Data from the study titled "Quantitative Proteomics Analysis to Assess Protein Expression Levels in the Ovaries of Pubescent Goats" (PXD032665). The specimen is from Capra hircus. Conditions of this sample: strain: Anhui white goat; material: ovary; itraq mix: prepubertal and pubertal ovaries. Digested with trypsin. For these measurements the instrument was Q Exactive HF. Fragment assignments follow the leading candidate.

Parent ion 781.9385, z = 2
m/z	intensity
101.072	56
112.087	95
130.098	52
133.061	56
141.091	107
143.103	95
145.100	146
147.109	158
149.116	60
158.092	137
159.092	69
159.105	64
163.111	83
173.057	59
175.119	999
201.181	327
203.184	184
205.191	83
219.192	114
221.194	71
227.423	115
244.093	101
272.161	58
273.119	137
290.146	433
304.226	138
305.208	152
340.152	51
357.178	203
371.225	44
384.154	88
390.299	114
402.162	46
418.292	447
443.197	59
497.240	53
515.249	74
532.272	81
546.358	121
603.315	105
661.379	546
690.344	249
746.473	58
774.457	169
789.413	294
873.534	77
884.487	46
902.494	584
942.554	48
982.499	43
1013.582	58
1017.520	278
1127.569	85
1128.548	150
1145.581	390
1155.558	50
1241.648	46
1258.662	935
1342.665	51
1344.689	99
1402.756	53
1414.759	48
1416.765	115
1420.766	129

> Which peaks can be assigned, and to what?
175.119  y1+
290.146  y2+
532.272  y4+
603.315  y5+
690.344  y6+
789.413  y7+
902.494  y8+
1017.520  y9+
1145.581  y10+
418.292  b1+
546.358  b2+
661.379  b3+
774.457  b4+
873.534  b5+
158.092  y1-NH3+
273.119  y2-NH3+
402.162  y3-NH3+
515.249  y4-NH3+
884.487  y8-H2O+
1127.569  y10-H2O+
1128.548  y10-NH3+
942.554  b6-H2O+
1013.582  b7-H2O+
390.299  a1+
746.473  a4+
244.093  QD internal
272.161  SAL internal
357.178  QDI internal
101.072  immonium Q
112.087  immonium R-NH3

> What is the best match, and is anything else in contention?
- (itraq8)-LQDIVSALEDR (0.99)

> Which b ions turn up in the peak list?
b1, b2, b3, b4 and b5.

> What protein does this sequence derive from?
Inositol 1,4,5-trisphosphate receptor (ITPR1, A0A452F520), residues 1608 to 1618.